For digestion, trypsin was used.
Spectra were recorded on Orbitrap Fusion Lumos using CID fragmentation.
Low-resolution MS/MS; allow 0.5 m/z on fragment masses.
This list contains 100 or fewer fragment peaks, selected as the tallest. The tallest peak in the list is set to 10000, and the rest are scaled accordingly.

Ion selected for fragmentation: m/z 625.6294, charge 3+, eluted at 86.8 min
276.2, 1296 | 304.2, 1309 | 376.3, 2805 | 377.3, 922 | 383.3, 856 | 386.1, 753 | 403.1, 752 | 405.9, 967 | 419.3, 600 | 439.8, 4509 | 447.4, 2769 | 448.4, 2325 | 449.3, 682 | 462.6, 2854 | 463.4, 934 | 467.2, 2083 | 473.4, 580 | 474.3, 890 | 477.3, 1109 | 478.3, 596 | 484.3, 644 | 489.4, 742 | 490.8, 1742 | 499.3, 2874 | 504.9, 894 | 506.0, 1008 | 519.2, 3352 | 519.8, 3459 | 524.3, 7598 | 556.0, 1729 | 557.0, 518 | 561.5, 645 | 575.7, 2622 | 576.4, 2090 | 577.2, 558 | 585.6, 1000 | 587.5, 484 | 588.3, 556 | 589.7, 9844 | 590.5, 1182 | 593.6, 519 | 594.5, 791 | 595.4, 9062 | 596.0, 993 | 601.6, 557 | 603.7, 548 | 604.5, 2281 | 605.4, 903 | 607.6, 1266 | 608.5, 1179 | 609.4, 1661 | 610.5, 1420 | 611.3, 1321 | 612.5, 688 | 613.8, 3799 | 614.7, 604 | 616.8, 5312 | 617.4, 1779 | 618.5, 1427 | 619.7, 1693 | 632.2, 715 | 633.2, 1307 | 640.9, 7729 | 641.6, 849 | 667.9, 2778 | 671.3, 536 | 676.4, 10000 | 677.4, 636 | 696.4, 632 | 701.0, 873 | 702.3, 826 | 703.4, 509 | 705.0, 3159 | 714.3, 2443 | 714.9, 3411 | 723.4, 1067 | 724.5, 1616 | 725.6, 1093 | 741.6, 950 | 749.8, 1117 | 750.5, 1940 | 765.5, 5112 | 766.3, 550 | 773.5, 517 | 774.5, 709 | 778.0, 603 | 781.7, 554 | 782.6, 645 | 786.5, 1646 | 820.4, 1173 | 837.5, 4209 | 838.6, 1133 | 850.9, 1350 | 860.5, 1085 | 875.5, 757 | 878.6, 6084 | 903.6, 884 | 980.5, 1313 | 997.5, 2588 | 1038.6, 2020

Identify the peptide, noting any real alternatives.
[+229.1629]-QMEFLC[+57.0215]NQAGYER (confidence 0.99)

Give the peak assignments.
676.4 = b9 2+, 595.4 = y5, 640.9 = b8 2+, 524.3 = y4, 878.6 = b5, 765.5 = b4, 837.5 = y7, 519.8 = b6 2+, 705.0 = b10 2+, 499.3 = y8 2+, 997.5 = y8, 467.2 = y3, 1038.6 = b6, 556.0 = y9 2+, 619.7 = parent-H2O 3+, 786.5 = b11 2+, 850.9 = b12 2+, 304.2 = y2, 838.6 = y7 M+1, 723.4 = y6, 489.4 = b2, 419.3 = y7 2+, 766.3 = b4 M+1

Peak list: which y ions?
y2, y3, y4, y5, y6, y7, y8 and y9.

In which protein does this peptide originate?
NGFI-A-binding protein 1 (NAB1, Q13506), residues 374 to 386.

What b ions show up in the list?
b2, b4, b5, b6, b8, b9, b10, b11 and b12.